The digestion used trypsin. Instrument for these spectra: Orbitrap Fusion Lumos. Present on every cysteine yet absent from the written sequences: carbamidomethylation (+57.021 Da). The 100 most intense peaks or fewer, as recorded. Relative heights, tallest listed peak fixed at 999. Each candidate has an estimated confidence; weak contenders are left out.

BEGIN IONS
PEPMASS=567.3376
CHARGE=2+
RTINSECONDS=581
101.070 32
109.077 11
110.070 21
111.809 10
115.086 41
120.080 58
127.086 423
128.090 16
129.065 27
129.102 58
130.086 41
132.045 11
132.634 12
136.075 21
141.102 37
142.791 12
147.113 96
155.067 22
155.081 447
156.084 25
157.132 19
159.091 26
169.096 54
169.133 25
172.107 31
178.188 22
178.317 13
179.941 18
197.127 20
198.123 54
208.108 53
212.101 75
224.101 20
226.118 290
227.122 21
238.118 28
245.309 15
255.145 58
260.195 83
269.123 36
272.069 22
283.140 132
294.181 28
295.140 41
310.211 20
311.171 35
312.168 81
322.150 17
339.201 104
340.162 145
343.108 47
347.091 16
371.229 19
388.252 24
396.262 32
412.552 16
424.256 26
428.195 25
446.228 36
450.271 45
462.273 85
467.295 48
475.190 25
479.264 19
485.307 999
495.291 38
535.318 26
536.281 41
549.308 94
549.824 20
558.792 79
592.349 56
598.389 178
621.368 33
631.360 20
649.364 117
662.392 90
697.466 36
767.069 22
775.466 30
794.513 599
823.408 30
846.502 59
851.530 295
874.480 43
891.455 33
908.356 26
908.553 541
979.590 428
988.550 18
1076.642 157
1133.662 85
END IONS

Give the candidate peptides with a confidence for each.
GPAGGPVLPQLK, probability 0.99

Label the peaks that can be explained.
Imm-Q 101.070
a2 127.086
a2+i 128.090
int. AG 129.065
y1-H2O 129.102
y1-NH3 130.086
int. PA-CO 141.102
y1 147.113
b2 155.081
b2+i 156.084
int. PA 169.096
int. PV-CO 169.133
int. PV 197.127
a3 198.123
b3-H2O 208.108
int. GGP 212.101
b3 226.118
b3+i 227.122
a4 255.145
y2 260.195
b4 283.140
int. PVL 310.211
int. GGPV 311.171
a5 312.168
b5-H2O 322.150
int. LPQ 339.201
b5 340.162
y3-NH3 371.229
y3 388.252
y4-H2O 467.295
y4 485.307
int. PVLPQ 535.318
b7 536.281
y5 598.389
a8 621.368
b8-H2O 631.360
b8 649.364
y7 794.513
y8 851.530
b10 874.480
y9 908.553
y10 979.590
y11 1076.642
precursor 1133.662

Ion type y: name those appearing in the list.
y1, y2, y3, y4, y5, y7, y8, y9, y10 and y11.

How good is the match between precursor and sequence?
That is an error of +0.2 ppm, since the calculated m/z is 567.3375.

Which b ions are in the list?
b2, b3, b4, b5, b7, b8 and b10.

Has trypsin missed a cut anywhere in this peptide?
Count: 0.